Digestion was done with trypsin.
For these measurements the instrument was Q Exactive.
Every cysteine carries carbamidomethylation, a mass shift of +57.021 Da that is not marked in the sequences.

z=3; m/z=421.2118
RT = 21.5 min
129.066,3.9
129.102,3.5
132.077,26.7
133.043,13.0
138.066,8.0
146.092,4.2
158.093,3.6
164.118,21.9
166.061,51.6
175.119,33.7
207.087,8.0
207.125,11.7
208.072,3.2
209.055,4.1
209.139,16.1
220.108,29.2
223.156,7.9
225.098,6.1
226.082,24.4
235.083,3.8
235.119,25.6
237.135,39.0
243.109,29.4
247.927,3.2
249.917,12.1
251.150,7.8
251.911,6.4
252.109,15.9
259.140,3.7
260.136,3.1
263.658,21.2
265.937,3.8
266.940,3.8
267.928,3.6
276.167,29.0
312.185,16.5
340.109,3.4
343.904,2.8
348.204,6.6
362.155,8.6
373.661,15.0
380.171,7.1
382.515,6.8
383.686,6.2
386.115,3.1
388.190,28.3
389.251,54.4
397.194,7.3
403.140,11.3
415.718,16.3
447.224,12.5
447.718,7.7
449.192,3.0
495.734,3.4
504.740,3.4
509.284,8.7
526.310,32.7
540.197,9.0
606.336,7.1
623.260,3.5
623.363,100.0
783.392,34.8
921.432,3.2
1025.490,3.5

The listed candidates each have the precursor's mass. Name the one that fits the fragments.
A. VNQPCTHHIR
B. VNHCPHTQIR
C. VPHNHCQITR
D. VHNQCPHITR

D, which is VHNQCPHITR. How many b and y ions does each candidate match? 1 for A, 1 for B, 3 for C and 10 for D.

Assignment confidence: high, 99%
Marked peaks: imm C(cam) at 133.043, y1-17 at 158.093, y1 at 175.119, internal PH-28 at 207.125, a2 at 209.139, internal HI-28 at 223.156, internal PH at 235.119, b2 at 237.135, internal NQ at 243.109, internal HI at 251.150, internal HN at 252.109, y2-17 at 259.140, y4^2 at 263.658, y2 at 276.167, y5^2 at 312.185, internal PHI at 348.204, internal HNQ at 380.171, y6-17^2 at 383.686, y9^3 at 388.190, y3 at 389.251, internal NQC at 403.140, y7-18^2 at 447.224, y7-17^2 at 447.718, y8-17^2 at 504.740, y4-17 at 509.284, y4 at 526.310, internal HNQC at 540.197, y5-17 at 606.336, y5 at 623.363, y6 at 783.392, y8 at 1025.490